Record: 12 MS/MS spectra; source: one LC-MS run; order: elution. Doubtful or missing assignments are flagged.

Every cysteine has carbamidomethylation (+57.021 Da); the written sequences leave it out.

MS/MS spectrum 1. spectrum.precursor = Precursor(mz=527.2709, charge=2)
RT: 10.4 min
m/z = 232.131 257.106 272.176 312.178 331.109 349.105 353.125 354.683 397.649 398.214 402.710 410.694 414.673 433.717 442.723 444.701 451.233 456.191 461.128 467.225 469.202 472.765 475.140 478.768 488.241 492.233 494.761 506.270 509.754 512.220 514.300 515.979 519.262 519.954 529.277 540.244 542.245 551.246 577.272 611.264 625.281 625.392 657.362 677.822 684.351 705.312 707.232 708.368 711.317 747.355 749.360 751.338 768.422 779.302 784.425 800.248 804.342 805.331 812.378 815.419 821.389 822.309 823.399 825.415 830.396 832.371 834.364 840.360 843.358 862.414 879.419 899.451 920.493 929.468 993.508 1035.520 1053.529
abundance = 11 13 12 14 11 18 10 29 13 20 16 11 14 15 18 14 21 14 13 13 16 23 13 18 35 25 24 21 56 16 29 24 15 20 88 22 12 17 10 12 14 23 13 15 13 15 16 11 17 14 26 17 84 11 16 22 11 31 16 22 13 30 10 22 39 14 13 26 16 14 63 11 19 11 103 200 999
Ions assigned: no assignments
Possible peptides: none found

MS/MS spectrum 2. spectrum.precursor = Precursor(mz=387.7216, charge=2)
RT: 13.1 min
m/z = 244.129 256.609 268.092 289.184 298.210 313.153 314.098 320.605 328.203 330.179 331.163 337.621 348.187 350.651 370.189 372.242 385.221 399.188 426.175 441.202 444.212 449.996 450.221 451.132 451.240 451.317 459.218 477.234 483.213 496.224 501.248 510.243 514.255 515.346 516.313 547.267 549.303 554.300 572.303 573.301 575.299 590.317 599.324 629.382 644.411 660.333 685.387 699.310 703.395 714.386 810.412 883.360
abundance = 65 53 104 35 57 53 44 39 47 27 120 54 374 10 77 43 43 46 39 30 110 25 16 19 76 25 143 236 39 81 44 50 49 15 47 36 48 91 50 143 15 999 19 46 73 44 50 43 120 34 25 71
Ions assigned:
244.129 y2-NH3
298.210 b3
330.179 y3-H2O
331.163 y3-NH3
348.187 y3
459.218 y4-H2O
477.234 y4
572.303 y5-H2O
590.317 y5
685.387 y6-H2O
703.395 y6
Possible peptides:
1) AILESNK	moderate

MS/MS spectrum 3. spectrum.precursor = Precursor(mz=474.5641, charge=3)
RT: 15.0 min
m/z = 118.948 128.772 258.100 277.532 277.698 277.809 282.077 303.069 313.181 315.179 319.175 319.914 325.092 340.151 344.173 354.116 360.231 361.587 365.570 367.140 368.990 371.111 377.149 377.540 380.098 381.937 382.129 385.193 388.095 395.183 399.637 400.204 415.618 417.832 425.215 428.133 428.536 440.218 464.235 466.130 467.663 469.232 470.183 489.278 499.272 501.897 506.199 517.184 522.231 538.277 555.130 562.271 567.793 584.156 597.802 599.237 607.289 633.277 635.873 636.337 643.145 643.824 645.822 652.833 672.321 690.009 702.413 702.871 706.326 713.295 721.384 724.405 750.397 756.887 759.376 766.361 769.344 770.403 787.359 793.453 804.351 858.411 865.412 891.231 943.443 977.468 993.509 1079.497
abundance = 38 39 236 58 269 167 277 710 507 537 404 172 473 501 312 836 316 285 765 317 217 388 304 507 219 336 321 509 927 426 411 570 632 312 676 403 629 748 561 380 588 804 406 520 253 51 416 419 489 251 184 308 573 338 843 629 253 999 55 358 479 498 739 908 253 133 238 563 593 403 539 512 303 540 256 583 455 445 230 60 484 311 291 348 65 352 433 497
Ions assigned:
360.231 y3
489.278 y4
636.337 y5
645.822 y10-NH3²⁺
672.321 b5
750.397 y6
865.412 y7
993.509 y8
Possible peptides:
1) NQWKDNFEGKR	low

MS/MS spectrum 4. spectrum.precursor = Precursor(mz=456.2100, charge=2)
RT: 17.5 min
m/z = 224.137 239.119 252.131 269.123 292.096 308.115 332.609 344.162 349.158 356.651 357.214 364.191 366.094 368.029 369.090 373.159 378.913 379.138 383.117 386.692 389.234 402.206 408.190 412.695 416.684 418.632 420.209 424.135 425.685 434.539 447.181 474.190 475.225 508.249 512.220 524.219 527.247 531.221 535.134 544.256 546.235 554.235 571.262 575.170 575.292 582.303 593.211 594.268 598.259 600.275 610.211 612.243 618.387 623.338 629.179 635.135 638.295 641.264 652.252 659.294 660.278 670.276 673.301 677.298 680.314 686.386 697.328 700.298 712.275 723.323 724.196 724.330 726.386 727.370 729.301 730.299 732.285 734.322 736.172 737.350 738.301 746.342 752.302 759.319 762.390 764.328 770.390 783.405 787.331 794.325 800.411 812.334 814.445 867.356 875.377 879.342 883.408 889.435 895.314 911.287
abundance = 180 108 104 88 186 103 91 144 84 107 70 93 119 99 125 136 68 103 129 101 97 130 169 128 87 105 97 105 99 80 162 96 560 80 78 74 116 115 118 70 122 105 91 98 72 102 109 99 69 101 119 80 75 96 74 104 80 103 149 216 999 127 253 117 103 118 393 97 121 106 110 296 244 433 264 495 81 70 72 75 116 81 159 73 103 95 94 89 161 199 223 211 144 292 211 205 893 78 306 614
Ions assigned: no assignments
Possible peptides: no confident match

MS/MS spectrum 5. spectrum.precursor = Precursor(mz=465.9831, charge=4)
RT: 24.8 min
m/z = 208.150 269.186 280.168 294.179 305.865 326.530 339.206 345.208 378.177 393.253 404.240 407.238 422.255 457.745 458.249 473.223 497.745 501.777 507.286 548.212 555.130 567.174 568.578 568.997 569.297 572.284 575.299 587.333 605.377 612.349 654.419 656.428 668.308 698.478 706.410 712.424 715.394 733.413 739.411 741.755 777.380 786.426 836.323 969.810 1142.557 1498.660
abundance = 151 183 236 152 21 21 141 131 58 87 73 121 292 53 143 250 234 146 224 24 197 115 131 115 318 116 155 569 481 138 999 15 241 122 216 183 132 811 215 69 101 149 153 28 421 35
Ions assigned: no assignments
Possible peptides: unassigned

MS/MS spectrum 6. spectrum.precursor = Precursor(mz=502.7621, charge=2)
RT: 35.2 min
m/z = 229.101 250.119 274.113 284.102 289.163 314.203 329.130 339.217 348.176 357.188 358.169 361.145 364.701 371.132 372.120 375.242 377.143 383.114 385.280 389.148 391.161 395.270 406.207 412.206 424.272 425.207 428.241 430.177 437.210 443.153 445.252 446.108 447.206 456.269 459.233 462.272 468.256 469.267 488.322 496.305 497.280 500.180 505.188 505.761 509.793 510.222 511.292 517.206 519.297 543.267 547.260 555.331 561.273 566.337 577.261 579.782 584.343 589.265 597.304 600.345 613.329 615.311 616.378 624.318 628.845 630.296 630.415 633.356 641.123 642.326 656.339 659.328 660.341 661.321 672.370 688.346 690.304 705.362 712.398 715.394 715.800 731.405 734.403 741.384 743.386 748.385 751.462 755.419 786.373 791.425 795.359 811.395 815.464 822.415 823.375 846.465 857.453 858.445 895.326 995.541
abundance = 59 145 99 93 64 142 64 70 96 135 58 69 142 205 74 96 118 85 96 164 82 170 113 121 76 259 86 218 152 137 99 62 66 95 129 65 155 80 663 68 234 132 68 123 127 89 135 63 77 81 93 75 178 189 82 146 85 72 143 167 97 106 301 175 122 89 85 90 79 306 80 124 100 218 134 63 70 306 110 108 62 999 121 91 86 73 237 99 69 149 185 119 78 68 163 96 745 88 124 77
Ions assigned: no assignments
Possible peptides: no peptide assigned

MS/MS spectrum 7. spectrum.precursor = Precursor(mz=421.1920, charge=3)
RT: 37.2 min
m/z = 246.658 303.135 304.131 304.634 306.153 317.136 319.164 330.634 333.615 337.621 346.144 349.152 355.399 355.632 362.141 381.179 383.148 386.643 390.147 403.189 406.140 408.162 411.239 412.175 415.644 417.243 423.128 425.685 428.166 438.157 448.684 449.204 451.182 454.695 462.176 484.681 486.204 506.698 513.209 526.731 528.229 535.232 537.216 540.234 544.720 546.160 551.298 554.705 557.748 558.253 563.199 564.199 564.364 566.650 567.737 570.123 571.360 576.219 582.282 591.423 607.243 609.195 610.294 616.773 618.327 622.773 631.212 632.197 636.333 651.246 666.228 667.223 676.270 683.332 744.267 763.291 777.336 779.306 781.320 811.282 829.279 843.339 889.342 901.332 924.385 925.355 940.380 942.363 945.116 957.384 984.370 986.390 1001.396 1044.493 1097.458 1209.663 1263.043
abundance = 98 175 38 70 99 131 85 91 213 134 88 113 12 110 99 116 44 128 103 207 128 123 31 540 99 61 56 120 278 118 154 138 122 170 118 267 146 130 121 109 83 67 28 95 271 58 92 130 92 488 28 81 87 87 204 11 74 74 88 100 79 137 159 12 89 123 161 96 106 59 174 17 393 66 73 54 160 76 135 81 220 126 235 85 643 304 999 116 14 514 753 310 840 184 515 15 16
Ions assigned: no assignments
Possible peptides: unidentified

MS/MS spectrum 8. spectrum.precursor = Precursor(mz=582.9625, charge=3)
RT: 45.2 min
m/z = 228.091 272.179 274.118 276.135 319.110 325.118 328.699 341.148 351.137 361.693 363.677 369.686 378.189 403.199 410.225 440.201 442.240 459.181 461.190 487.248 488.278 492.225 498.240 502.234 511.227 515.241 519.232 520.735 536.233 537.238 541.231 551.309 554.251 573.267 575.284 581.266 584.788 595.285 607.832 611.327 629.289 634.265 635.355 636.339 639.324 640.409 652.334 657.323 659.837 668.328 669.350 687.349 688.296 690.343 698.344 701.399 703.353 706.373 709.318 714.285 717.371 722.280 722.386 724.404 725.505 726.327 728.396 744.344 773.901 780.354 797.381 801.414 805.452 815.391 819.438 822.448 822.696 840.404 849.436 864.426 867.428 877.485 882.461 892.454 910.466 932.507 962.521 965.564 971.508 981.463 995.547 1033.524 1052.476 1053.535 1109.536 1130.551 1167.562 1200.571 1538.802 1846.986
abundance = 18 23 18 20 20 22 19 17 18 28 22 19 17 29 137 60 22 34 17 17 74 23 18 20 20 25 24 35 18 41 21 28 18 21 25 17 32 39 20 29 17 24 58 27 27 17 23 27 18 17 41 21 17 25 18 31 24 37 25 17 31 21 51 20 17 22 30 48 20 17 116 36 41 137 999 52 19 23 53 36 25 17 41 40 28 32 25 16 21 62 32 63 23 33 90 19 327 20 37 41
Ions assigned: no assignments
Possible peptides: no confident match

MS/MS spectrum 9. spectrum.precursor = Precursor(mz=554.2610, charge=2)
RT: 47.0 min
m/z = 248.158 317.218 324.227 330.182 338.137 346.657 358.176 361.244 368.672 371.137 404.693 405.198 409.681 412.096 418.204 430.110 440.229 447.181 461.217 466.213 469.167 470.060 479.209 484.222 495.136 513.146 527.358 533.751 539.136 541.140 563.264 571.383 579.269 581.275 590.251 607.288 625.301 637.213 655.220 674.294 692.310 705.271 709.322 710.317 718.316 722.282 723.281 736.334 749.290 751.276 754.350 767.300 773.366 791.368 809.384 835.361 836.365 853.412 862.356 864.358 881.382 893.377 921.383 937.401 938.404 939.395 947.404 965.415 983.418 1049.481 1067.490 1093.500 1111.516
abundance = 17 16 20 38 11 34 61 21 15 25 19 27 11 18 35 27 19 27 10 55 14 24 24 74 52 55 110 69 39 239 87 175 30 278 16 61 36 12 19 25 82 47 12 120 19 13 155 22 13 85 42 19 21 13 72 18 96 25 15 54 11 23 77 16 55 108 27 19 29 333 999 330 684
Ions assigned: no assignments
Possible peptides: no confident match

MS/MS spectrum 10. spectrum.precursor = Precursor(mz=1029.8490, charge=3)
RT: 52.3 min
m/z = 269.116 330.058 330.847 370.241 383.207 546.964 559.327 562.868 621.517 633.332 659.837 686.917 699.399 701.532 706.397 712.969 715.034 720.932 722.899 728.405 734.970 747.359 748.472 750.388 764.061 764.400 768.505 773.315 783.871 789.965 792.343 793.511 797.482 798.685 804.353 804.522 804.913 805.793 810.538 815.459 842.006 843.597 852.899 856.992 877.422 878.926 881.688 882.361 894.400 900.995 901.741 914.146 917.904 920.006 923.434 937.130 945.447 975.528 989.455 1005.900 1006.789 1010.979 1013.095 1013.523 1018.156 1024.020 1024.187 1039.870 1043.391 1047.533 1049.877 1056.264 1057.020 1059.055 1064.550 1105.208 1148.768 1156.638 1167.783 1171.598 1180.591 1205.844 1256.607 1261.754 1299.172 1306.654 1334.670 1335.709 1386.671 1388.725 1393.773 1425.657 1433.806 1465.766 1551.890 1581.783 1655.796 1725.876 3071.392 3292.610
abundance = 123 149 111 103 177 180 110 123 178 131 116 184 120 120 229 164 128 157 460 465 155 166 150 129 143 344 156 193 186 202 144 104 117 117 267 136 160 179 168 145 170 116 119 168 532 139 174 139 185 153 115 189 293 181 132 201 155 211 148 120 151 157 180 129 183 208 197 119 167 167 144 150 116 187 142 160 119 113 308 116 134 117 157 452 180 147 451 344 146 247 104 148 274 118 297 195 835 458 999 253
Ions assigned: no assignments
Possible peptides: unidentified

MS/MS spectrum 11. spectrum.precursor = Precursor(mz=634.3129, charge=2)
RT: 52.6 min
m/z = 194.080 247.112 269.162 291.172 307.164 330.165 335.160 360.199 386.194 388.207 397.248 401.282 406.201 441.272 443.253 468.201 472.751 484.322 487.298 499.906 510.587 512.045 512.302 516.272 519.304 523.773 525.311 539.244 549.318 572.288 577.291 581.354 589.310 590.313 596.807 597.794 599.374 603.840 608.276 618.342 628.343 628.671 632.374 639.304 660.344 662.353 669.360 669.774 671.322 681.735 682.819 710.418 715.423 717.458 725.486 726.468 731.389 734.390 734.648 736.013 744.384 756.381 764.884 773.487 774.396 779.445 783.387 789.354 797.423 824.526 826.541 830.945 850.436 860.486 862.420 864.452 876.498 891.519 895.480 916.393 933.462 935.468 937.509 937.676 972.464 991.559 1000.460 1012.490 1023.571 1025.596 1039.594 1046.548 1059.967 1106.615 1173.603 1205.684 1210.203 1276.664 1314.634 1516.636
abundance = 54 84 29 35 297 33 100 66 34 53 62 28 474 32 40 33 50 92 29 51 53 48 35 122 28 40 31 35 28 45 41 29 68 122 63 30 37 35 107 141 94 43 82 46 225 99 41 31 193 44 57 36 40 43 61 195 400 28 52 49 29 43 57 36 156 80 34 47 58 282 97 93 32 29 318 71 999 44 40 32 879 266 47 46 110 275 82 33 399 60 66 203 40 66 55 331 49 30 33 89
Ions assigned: no assignments
Possible peptides: no peptide assigned

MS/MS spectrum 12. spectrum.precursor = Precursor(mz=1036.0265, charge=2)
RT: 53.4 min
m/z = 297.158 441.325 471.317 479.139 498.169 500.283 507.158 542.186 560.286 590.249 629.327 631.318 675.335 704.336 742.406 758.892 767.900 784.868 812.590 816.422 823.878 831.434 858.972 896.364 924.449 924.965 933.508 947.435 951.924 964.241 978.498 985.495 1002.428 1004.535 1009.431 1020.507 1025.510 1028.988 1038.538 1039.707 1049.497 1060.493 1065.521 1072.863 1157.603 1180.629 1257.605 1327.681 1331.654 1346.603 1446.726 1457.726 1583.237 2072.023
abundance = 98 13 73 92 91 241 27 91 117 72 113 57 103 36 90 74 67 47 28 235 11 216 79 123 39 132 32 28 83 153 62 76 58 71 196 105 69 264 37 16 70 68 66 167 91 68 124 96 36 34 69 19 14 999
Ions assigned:
631.318 y5
831.434 y7
1327.681 b12
Possible peptides:
1) VPDLNCTLVDLSLPMLDR	low
Likely interfering peptide: IIELM(+15.99)EAVDNWIEEPVR [z=2] - y4 500.283, y5 629.327, y6 742.406, b7 816.422

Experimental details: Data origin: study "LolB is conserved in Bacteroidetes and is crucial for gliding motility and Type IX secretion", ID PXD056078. Taxonomy: Flavobacterium johnsoniae. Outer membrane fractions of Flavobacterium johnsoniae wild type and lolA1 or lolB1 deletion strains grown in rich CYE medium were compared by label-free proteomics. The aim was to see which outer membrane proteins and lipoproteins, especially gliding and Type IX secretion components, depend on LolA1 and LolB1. Peptides were produced with trypsin as the protease. Measured on timsTOF Pro.